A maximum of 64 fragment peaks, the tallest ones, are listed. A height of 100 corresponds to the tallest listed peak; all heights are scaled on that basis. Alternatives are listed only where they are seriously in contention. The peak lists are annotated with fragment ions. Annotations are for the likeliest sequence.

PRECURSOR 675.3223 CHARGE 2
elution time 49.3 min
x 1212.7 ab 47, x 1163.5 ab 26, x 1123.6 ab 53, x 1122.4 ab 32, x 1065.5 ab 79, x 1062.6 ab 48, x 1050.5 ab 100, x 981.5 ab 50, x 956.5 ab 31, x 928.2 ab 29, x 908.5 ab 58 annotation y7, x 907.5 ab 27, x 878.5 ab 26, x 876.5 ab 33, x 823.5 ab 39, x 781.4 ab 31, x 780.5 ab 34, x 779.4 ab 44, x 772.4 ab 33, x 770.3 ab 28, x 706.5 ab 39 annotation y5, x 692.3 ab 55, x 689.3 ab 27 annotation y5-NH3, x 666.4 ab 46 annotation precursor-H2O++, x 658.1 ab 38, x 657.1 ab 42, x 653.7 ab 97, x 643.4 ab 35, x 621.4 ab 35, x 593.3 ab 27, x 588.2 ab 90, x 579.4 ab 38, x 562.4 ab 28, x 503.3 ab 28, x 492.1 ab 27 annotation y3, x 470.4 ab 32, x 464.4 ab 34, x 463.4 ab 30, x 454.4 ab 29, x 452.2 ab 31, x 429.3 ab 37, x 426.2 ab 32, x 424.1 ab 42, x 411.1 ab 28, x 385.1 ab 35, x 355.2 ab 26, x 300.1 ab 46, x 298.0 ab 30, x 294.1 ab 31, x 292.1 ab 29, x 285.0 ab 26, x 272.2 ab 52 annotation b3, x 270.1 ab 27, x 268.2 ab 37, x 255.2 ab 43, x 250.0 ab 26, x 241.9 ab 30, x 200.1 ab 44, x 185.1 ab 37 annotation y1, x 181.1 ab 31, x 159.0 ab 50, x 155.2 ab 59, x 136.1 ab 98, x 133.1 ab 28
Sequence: SSPGLSDTIFC[Carbamidomethyl]R[Label:13C(6)15N(4)] [leaning, 80%]
Precursor neutral mass: 1348.630 Da

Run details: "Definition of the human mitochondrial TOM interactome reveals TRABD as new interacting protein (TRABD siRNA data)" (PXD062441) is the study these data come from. The origin of the sample is Homo sapiens. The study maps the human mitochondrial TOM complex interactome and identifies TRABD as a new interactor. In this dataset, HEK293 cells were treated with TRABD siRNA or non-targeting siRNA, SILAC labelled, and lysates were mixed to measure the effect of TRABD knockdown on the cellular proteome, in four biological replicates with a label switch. Recorded for this sample: strain: HEK293 Flp-In T-REx; material: whole cell lysate; medium: SILAC DMEM high glucose with 10% dialyzed FBS; time: 72 h after siRNA transfection; silac mix: TRABD siRNA versus non-targeting siRNA. enzyme=trypsin. Peptides were fragmented with HCD and the spectra were recorded on Orbitrap Ascend. Expect fragment mass errors of up to 0.5 m/z.